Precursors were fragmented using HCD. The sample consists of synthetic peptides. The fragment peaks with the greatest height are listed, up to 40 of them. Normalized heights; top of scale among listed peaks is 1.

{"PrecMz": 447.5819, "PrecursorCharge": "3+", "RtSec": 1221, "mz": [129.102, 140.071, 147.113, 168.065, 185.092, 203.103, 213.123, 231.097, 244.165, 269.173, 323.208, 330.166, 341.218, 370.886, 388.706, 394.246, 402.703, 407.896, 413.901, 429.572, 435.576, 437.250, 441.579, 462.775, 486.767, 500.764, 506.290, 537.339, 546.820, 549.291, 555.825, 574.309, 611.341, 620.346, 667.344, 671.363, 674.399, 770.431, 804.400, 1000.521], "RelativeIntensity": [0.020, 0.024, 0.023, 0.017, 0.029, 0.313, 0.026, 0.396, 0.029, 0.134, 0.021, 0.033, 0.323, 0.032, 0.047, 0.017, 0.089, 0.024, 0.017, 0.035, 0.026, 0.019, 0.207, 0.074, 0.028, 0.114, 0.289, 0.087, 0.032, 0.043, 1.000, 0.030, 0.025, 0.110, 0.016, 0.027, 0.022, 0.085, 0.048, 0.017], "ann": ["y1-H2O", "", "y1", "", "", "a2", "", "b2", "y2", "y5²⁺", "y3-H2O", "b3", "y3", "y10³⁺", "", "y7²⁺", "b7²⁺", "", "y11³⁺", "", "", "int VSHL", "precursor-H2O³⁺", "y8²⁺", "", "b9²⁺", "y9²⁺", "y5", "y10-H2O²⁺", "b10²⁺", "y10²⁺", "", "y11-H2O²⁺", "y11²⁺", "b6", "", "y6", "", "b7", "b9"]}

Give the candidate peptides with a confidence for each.
TEVSHLHPVPPK
Assignment confidence: confident
Also possible: none in contention